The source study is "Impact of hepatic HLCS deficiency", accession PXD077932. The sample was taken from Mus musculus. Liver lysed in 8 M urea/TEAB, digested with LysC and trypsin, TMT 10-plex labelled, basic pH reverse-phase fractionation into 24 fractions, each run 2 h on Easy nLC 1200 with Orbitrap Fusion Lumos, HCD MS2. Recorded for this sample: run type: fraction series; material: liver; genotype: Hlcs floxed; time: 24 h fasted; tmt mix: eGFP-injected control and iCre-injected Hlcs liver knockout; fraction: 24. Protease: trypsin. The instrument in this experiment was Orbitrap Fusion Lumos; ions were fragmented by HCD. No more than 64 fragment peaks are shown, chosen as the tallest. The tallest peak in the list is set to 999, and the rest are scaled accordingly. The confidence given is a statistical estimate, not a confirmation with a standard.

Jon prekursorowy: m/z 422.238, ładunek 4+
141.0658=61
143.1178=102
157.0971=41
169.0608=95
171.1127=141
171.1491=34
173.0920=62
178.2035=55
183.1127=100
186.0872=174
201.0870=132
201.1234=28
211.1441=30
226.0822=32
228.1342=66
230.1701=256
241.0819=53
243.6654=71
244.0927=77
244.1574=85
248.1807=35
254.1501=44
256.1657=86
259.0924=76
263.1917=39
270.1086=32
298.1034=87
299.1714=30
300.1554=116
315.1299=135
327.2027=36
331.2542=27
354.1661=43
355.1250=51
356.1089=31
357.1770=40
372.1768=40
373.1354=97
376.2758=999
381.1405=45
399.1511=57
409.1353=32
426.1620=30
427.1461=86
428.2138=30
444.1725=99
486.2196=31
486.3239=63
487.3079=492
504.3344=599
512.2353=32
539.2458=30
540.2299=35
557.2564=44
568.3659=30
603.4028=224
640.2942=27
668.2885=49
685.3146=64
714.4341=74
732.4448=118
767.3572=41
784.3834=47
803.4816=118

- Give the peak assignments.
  {"376.2758": "y1 +K[TMT6plex]", "504.3344": "y2 +Q", "603.4028": "y3 +V", "732.4448": "y4 +E", "803.4816": "y5 +A", "186.0872": "b2 +AN", "315.1299": "b3 +E", "444.1725": "b4 +E", "557.2564": "b5 +L", "685.3146": "b7 +AG", "784.3834": "b8 +V", "486.3239": "y2-H2O", "487.3079": "y2-NH3", "244.1574": "y2-NH3 2+", "714.4341": "y4-H2O", "169.0608": "b2-NH3", "298.1034": "b3-NH3", "426.1620": "b4-H2O", "427.1461": "b4-NH3", "539.2458": "b5-H2O", "540.2299": "b5-NH3", "668.2885": "b7-NH3", "767.3572": "b8-NH3", "143.1178": "int. VA-CO", "157.0971": "int. GV", "171.1127": "int. VA", "173.0920": "int. AE-CO", "201.0870": "int. AE", "226.0822": "int. NE-H2O", "228.1342": "int. VQ", "241.0819": "int. EE-H2O", "244.0927": "int. NE", "256.1657": "int. GVV", "259.0924": "int. EE", "300.1554": "int. VAE", "327.2027": "int. AGVV", "354.1661": "int. EEL-H2O", "355.1250": "int. NEE-H2O", "357.1770": "int. EVQ", "372.1768": "int. EEL", "373.1354": "int. NEE", "428.2138": "int. AEVQ", "486.2196": "int. NEEL", "230.1701": "whole tag"}

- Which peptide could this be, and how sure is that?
  ANEELAGVVAEVQK[TMT6plex] 99%

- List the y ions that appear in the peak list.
  y1, y2, y3, y4 and y5.

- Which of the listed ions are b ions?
  b2, b3, b4, b5, b7 and b8.

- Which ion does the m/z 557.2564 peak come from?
  m/z 557.2564 corresponds to b5, i.e. the first 5 residues (ANEEL), charge 1+.

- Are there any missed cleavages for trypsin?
  No.